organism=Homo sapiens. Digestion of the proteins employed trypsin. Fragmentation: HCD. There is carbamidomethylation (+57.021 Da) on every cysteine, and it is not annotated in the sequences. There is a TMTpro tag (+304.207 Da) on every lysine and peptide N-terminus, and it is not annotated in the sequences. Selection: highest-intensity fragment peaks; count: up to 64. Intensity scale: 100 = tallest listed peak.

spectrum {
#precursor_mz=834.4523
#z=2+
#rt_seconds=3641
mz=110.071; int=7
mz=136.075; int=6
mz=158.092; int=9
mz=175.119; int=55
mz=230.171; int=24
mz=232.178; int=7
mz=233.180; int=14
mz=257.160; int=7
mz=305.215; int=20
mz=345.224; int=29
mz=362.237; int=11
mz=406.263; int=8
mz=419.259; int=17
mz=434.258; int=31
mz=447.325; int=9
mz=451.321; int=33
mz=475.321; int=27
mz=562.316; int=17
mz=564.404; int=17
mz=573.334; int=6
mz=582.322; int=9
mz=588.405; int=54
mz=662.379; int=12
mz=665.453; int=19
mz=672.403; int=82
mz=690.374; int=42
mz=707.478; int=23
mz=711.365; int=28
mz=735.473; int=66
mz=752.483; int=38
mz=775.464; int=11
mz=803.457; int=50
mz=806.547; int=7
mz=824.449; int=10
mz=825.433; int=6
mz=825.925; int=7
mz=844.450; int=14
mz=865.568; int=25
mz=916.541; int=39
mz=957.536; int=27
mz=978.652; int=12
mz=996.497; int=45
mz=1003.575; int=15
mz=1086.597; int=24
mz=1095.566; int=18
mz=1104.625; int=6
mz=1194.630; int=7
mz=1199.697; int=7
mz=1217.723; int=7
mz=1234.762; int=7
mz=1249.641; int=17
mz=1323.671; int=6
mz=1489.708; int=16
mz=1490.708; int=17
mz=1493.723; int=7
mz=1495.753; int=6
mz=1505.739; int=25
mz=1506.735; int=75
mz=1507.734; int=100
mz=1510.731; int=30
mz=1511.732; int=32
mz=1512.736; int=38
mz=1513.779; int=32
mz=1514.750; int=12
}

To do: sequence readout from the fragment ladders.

The precursor, m/z 834.4523 with charge state 2+, has neutral mass 1666.890 Da.

Beginning at water plus a proton (19.018), read the y ions from the C-terminus:
y1 175.119: +156.101 = R
y3 345.224: +170.105 = a gap that may be A + V, or G + L/I (this step gives no order)
y5 573.334: +228.110 = a gap that may be D + L/I, or E + V, or M + P (this step gives no order)
y6 672.403: +99.069 = V
y8 844.450: +172.047 = a gap that may be D + G (this step gives no order)
y9 957.536: +113.086 = L/I
y11 1249.641: +292.105 = a gap that may be E + Y (this step gives no order)
Subtract the last y ion from the whole peptide (MH+): 418.26 = N with the terminal +304.21

b ladder, starting at 1.007 for a proton, read from the N-terminus:
b1 419.259: +418.252 = N with the terminal +304.21
b2 582.322: +163.063 = Y
b3 711.365: +129.043 = E
b4 824.449: +113.084 = L/I
b6 996.497: +172.048 = a gap that may be D + G (this step gives no order)
b7 1095.566: +99.069 = V
b8 1194.630: +99.064 = V
b9 1323.671: +129.041 = E
Gap from the last b ion to MH+ - H2O: 326.22 = a gap, left open

Partial sequence: NYEL[gap 172.048]VVE[gap 170.105]R. I and L are not distinguished.

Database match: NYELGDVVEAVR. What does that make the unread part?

GD weighs 172.048, for the gap of 172.048.
AV weighs 170.106, for the gap of 170.105.
The peptide's calculated mass is 1666.885 Da.

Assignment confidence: confident
Peak assignments: y1 175.12; y3 345.22; y5 573.33; y6 672.40; y8 844.45; y9 957.54; y11 1249.64; b1 419.26; b2 582.32; b3 711.37; b4 824.45; b6 996.50; b7 1095.57; b8 1194.63; b9 1323.67; y1-NH3 158.09; y2-NH3 257.16; immonium Y 136.08; tag ion 305.22